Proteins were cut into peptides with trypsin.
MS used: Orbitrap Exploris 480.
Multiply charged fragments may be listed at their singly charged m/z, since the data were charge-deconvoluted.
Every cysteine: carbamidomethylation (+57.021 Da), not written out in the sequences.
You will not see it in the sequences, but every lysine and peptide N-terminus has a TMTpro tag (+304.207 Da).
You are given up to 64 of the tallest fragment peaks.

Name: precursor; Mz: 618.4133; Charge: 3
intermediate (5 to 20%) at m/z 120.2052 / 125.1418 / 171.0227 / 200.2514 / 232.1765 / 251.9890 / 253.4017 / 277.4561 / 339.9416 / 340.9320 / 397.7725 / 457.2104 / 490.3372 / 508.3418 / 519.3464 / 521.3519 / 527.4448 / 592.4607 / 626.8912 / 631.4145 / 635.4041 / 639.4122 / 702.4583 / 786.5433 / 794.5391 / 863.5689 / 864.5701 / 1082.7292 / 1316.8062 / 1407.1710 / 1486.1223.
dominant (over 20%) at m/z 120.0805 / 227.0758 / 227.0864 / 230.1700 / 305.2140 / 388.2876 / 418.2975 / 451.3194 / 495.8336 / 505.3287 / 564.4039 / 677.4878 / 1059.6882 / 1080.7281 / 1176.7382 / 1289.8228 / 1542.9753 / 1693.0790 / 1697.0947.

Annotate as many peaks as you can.
  305.2140 whole tag
  397.7725 b2 2+
  451.3194 y1
  495.8336 b4 2+
  564.4039 y2
  677.4878 y3
  794.5391 b2
  863.5689 y4
  864.5701 y4 isotope
  1059.6882 y6
  1176.7382 b5
  1289.8228 b6

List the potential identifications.
* GKPVWLLK | 0.99

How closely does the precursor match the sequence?
The calculated m/z equals 618.4113; accordingly, the error equals +3.3 ppm.

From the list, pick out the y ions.
y1, y2, y3, y4 and y6.